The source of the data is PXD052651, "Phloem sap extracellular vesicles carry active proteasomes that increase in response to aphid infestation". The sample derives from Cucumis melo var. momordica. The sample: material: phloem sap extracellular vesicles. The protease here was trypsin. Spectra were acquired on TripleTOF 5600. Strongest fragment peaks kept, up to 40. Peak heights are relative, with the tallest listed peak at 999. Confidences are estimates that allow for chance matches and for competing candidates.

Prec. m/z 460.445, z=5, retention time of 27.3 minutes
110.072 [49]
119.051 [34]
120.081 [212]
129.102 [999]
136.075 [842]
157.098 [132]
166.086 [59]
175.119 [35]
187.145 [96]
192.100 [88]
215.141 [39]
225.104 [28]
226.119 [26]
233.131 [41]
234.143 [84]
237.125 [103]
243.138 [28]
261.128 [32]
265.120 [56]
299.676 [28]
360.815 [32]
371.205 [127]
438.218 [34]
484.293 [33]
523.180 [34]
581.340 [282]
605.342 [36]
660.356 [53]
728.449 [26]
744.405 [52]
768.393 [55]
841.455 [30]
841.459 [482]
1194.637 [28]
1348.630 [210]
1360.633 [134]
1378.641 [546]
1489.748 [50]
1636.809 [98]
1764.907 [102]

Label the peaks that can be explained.
y_2 (234.14); y_3 (371.21); y_4 (484.29); y_5 (581.34); y_6 (744.41); y_7 (841.46); y_12 (1489.75); y_13 (1636.81); y_14 (1764.91); y_16+++ (660.36); b_2 (157.10); y_10-NH3 (1194.64); a_2 (129.10); int(TL-CO) (187.15); int(TL) (215.14); int(YT-CO) (237.13); int(YT) (265.12); immonium H (110.07); immonium F (120.08); immonium Y (136.08)

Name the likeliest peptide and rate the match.
GVYTLKFDYQNKPYPLHSK [99%]

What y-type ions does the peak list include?
y2, y3, y4, y5, y6, y7, y12, y13, y14 and y16.

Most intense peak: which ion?
The peak at m/z 129.102 is assigned to a_2, which represents the first 2 residues (GV), charge 1+, minus CO.

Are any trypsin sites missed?
Total missed: 1 (after K6).

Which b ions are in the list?
b2.